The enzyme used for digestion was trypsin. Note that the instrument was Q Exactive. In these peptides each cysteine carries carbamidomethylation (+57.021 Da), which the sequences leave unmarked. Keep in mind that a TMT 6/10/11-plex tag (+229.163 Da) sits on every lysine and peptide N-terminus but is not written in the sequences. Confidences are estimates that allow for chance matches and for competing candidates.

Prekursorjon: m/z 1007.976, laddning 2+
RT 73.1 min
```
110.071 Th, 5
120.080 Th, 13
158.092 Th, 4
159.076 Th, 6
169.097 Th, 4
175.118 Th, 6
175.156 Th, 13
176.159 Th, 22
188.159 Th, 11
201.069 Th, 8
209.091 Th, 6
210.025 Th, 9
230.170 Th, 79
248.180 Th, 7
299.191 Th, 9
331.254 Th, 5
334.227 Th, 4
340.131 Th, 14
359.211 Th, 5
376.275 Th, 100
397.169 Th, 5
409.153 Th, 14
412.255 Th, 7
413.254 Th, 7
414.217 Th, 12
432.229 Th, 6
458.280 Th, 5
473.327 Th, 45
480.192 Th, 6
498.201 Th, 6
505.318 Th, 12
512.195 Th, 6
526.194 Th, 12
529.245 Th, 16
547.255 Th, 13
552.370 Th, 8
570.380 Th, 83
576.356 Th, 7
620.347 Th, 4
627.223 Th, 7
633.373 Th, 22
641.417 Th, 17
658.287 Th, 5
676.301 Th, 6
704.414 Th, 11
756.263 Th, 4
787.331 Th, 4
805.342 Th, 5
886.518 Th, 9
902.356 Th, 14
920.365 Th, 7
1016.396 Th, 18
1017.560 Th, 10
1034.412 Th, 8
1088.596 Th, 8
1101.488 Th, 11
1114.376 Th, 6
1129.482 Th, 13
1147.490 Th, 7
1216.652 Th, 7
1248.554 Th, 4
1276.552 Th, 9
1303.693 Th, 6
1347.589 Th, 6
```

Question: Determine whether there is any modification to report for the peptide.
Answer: Yes (phosphorylation on S1).

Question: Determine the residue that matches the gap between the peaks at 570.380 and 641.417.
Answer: Spacing 71.037 -> alanine (A), residue mass 71.037.

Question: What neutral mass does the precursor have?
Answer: Taking the proton mass 1.00728 off the m/z and then multiplying by 2 gives 2013.937 Da.

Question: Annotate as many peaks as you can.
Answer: 376.275 y1 +K | 473.327 y2 +P | 570.380 y3 +P | 641.417 y4 +A | 397.169 b1 +S[Phospho] | 512.195 b2 +D | 627.223 b3 +D | 756.263 b4 +E | 1114.376 b7 +EDN | 552.370 y3-18 | 414.217 b2-98 | 529.245 b3-98 | 658.287 b4-98 | 787.331 b5-98 | 902.356 b6-98 | 1016.396 b7-98 | 1129.482 b8-98 | 1276.552 b9-98 | 1347.589 b10-98 | 169.097 AP internal | 120.080 Imm-F | 230.170 whole tag

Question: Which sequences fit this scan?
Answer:
1. S[Phospho]DDEEDNLFAPPK (prob. 99%)

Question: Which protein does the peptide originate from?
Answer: WASH complex subunit 2A (WASHC2A, Q641Q2), residues 333 to 345 (not unique: other genes encoding it, 1).

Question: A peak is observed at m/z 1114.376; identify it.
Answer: m/z: 1114.376 | Ion: b7 | Description: the first 7 residues (SDDEEDN), charge 1+

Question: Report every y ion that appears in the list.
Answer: y1, y2, y3 and y4.